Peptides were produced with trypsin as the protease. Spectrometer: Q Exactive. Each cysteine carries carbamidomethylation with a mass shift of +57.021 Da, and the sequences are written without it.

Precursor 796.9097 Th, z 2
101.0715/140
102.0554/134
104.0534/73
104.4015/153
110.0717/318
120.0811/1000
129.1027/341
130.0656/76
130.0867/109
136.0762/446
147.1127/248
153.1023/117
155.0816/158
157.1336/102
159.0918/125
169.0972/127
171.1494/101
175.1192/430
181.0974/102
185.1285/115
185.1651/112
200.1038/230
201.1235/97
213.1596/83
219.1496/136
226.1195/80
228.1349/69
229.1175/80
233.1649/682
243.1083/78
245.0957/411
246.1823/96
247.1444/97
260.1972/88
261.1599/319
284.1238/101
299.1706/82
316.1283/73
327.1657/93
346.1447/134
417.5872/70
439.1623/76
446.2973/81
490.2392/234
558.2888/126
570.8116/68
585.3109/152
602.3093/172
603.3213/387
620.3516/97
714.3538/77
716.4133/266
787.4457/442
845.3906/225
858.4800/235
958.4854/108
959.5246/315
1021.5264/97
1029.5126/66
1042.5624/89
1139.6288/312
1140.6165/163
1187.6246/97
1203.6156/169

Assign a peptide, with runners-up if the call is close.
- FLEPM[+15.9949]TAAILSNNR - very strong

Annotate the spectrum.
F immonium 120.0811, a2 233.1649, y7 787.4457, y1 175.1192, int(PM[+15.9949]) 245.0957, y5 603.3213, b2 261.1599, y9 959.5246, y6 716.4133, y8 858.4800, y4 490.2392, y11^2 602.3093, y11 1203.6156, y5-H2O 585.3109, E immonium 102.0554, int(PM[+15.9949]T) 346.1447, int(AI) 185.1285, int(AI-CO) 157.1336, int(LS) 201.1235, y10-CH4SO 1042.5624, M immonium 104.0534

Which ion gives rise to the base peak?
At m/z 120.0811: F immonium, corresponding to the immonium ion of phenylalanine.

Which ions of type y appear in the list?
y1, y4, y5, y6, y7, y8, y9 and y11.

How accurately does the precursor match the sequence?
Theoretical m/z = 796.9087, thus error = +1.3 ppm.

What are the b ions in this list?
b2.